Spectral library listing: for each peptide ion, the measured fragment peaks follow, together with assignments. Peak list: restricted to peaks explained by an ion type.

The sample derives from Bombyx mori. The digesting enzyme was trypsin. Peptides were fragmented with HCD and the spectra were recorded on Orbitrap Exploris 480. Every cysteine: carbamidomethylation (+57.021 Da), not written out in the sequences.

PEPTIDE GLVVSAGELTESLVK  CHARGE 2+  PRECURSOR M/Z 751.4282
171.113 : 0.711 [b2]
246.182 : 0.105 [y2]
258.146 : 0.125 [int(VSA)]
270.182 : 0.935 [b3]
446.299 : 0.194 [y4]
676.391 : 0.185 [y6]
918.509 : 0.120 [y8]
975.539 : 0.542 [y9]
1046.576 : 0.373 [y10]
1133.609 : 1.000 [y11]
1232.675 : 0.393 [y12]
Estimated probability: 0.99